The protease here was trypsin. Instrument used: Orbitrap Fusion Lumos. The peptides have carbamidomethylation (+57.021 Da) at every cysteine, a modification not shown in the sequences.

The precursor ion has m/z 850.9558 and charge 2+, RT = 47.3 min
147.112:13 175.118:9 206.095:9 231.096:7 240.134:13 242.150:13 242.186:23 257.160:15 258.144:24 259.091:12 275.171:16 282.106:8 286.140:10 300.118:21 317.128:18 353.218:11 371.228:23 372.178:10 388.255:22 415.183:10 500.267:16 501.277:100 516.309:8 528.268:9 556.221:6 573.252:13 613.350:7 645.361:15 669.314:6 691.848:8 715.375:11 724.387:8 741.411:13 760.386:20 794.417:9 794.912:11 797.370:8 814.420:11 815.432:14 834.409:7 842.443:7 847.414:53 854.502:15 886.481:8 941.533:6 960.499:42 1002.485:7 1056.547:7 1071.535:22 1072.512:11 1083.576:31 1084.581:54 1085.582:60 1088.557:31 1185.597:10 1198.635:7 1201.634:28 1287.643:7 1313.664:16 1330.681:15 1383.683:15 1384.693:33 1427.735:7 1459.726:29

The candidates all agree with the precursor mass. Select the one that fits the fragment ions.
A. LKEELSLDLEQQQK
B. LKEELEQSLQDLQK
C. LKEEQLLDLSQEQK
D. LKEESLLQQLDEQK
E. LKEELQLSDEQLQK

LKEELQLSDEQLQK, choice E. The b and y ions that match come to 11 for A, 14 for B, 13 for C, 11 for D and 23 for E.

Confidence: 99%
Annotation:
y1 147.112
y2 275.171
y3 388.255
y4 516.309
y5 645.361
y6 760.386
y7 847.414
y8 960.499
y9 1088.557
y10 1201.634
y11 1330.681
y12 1459.726
y13^2 794.417
b2 242.186
b3 371.228
b4 500.267
b5 613.350
b6 741.411
b7 854.502
b8 941.533
b9 1056.547
b10 1185.597
b11 1313.664
y2-H2O 257.160
y2-NH3 258.144
y9-NH3 1071.535
b3-H2O 353.218
b6-NH3 724.387
parent-NH3^2 842.443
int(EE-CO) 231.096
int(LQ) 242.150
int(EE) 259.091
int(EEL) 372.178
y13^2 13C 794.912
Further peaks fit a co-eluting peptide: MGQPSDPTAVVDPQTR (2+, m/z 849.91): y1 175.118, b3 317.128, y4 501.277, y6 715.375, y10 1083.576